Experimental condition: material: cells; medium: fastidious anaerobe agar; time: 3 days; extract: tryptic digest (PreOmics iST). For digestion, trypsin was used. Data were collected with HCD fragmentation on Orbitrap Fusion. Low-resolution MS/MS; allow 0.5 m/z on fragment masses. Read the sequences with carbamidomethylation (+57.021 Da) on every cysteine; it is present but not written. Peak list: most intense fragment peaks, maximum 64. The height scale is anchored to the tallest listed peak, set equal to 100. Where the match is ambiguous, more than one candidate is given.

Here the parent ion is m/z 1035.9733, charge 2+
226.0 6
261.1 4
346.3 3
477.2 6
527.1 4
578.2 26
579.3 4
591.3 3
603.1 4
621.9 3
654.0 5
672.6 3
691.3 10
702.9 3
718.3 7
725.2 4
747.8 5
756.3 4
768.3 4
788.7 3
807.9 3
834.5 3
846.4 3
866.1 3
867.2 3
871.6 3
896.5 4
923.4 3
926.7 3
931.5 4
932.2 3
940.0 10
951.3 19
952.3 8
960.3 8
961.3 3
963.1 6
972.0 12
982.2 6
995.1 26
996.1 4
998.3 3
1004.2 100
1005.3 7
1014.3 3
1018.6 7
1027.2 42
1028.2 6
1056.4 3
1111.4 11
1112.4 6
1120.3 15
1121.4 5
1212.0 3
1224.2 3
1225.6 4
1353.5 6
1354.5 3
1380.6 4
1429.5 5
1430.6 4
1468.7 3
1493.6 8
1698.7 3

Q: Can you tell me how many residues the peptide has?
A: The peptide has 17 residues.

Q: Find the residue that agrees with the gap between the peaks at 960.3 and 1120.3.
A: The match is cysteine (C) with carbamidomethylation: gap 160.0, residue mass 160.0.

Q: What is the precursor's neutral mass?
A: 2069.932 Da, calculated as (m/z − 1.00728) × 2.

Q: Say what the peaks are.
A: [(226.0, "b(2)+"), (477.2, "y(4)+"), (578.2, "y(5)+"), (579.3, "y(5)+ iso1"), (603.1, "b(5)+"), (691.3, "y(6)+"), (718.3, "b(6)+"), (923.4, "y(15)++"), (951.3, "y(8)+"), (952.3, "y(8)+ iso1"), (960.3, "b(8)+"), (961.3, "b(8)+ iso1"), (972.0, "y(16)++"), (1027.2, "precursor-H2O++"), (1111.4, "y(9)+"), (1112.4, "y(9)+ iso1"), (1120.3, "b(9)+"), (1121.4, "b(9)+ iso1"), (1353.5, "y(11)+"), (1354.5, "y(11)+ iso1"), (1380.6, "b(11)+"), (1468.7, "y(12)+"), (1493.6, "b(12)+"), (1698.7, "y(14)+")]

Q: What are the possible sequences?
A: KPM[+15.9949]TEDEICPYITTNDK 0.99